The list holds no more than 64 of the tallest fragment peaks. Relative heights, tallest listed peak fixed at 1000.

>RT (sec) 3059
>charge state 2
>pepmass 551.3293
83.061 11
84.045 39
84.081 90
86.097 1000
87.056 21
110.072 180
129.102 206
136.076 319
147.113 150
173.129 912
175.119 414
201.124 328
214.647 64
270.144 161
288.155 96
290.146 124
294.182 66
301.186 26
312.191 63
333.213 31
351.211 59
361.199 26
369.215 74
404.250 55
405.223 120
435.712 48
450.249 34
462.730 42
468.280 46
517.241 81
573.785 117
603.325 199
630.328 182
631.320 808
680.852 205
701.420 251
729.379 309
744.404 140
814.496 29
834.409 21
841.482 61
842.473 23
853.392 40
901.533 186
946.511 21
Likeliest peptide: TVSLPTVAVSK
Estimated probability: 99%
Modifications: none
Chemical formula: C49H88N12O16
Precursor error: -0.1 ppm
Explained intensity: 51%
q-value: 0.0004
Protein match: Zinc finger CCCH domain-containing protein 11A (Zc3h11a, Q6NZF1)
Protein's organism: Mus musculus
Observed mass: 1100.644 Da
Peak identities: y(1) = 147.113, y(3) = 333.213, y(4) = 404.250, y(7) = 701.420, y(7)^2 = 351.211, y(8) = 814.496, y(9) = 901.533, b(2) = 201.124, b(3) = 288.155, y(1)-18 = 129.102, b(3)-18 = 270.144, a(2) = 173.129, int(LPT-18) = 294.182, int(LPT) = 312.191, int(PTVA) = 369.215, int(PTVAV) = 468.280, imm(K-17) = 84.081, imm(L/I) = 86.097

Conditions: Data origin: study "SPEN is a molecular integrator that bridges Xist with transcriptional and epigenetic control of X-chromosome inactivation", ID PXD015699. Sample species: Mus musculus. Sample conditions: material: nuclear extract; extract: GFP-trap immunoprecipitate. Digestion of the proteins employed trypsin. Instrument and fragmentation method: Q Exactive HF-X, HCD.